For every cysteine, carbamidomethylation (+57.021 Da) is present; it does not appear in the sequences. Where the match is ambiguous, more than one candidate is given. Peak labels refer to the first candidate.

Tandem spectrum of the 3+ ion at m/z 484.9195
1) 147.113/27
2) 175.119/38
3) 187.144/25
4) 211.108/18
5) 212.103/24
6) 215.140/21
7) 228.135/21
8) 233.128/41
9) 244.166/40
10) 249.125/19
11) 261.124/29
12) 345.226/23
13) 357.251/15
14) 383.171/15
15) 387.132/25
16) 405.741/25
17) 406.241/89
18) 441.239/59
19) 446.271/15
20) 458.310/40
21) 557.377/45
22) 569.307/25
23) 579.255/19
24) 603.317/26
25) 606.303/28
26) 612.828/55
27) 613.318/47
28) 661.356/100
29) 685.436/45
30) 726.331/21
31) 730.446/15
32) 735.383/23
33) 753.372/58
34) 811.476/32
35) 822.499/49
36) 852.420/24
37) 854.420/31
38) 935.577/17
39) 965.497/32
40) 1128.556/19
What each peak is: 175.119: y1 +R, 345.226: y3 +VA, 458.310: y4 +I, 557.377: y5 +V, 685.436: y6 +Q, 822.499: y7 +H, 935.577: y8 +L, 612.828: y10++ +CQ(deam), 661.356: y11++ +P, 441.239: y11+++, 387.132: internal PCQ(deam)
Peptide matches:
- MPCQ(deam)LHQVIVAR 0.99
PTMs: deamidation on Q4
Chemical formula: C62H105N19O17S2
Explained intensity: 38%
Bonds covered: 9 of 11
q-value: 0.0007
Neutral mass: 1451.737 Da

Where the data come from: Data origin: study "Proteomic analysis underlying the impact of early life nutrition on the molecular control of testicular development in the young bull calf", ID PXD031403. The specimen is from Bos taurus. Testis tissue homogenized, digested with PreOmics iST kit; label-free DDA on Q Exactive HF-X with M-Class UPLC, C18 column, 85 min gradient. Sample details: material: testes parenchyma. The digesting enzyme was trypsin. Fragmentation was done with HCD.